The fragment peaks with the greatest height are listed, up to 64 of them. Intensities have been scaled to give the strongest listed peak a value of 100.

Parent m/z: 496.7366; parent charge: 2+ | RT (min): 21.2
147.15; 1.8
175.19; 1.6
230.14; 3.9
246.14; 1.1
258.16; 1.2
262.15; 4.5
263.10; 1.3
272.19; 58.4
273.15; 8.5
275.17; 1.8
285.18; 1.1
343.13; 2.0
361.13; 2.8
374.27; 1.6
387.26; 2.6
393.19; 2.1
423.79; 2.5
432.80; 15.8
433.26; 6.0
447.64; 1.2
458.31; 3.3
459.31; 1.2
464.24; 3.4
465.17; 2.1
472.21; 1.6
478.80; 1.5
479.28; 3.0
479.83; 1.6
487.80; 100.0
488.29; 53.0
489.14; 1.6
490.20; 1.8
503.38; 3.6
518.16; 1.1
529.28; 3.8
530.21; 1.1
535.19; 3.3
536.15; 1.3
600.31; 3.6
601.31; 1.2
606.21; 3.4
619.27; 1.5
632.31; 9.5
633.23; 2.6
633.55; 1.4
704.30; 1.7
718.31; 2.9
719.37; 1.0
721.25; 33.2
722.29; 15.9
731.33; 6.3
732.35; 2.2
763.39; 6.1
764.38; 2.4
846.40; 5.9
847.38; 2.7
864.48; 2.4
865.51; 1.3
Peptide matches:
#1 GATMEEVQK, near certain, 99%
Molecular formula: C40H69N11O16S | Calculated mass: 991.4644 Da | Error: -5.8 ppm | Explained intensity: 37% | Precursor neutral mass: 991.459 Da | Residues whose order the peaks leave open: G1-A2, E6-V7, Q8-K9
Fragment matches:
m/z 503.38: y4
m/z 632.31: y5
m/z 763.39: y6
m/z 864.48: y7
m/z 432.80: y7^2
m/z 230.14: b3
m/z 361.13: b4
m/z 718.31: b7
m/z 343.13: b4-H2O
m/z 487.80: parent-H2O^2
m/z 633.23: y5 M+1
m/z 719.37: b7 M+1
m/z 764.38: y6 M+1
m/z 865.51: y7 M+1

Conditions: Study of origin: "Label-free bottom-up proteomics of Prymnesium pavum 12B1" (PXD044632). The sample material stems from Prymnesium parvum. Recorded for this sample: strain: 12B1; material: lyophilized cell pellet; extract: tryptic peptides (urea/SDS lysate). The proteins had been digested by trypsin. Measured on Orbitrap Fusion (CID). MS2 resolution: low (0.5 m/z tolerance).